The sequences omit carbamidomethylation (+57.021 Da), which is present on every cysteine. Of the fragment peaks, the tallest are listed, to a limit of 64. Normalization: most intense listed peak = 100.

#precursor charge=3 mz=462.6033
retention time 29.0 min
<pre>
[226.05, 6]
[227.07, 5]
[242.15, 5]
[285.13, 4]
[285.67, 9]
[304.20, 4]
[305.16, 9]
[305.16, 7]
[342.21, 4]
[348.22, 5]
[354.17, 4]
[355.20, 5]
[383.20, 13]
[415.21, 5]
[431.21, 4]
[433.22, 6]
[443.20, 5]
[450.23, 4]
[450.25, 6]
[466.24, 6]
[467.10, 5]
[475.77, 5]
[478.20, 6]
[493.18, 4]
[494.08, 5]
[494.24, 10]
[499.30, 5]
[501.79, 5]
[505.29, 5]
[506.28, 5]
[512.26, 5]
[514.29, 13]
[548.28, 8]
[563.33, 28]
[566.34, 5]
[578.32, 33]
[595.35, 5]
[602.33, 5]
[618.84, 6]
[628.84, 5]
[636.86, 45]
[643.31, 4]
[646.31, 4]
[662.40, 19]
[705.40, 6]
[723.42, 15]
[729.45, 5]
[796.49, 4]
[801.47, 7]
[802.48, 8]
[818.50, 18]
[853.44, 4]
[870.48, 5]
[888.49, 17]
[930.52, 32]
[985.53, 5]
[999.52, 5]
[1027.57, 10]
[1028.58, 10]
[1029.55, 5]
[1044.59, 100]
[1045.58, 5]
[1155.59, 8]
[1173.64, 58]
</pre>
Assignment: LVEPERVIQFR, high, 99%
Modified residues: none; Chemical formula: C63H104N18O17; Calculated monoisotopic mass: 1384.7827 Da; Error: +3.9 ppm; Share of listed intensity explained: 60%; Bonds covered: 7 of 10; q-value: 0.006; From protein: NADP-specific glutamate dehydrogenase (gdhA, P00370); Protein positions: 54-64; Observed mass: 1384.788 Da
Peak assignments:
305.16,y2-NH3
433.22,y3-NH3
450.25,y3
514.29,y8-NH3(2+)
563.33,y4
578.32,y9-H2O(2+)
595.35,internal-PERVI
636.86,y10(2+)
662.40,y5
723.42,internal-PERVIQ
801.47,y6-NH3
818.50,y6
930.52,y7-NH3
1027.57,y8-NH3
1028.58,y8-NH3 isotope
1044.59,y8
1173.64,y9

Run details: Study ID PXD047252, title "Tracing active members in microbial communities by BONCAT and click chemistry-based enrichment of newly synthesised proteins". Organisms in this study: Saccharomyces cerevisiae and Escherichia coli str. K-12 substr. W3110. Experimental condition: extract: newly synthesised protein eluate (amino acid-blocked streptavidin beads). Digestion enzyme: trypsin. Mass spectrometer used: Bruker Daltonics timsTOF series.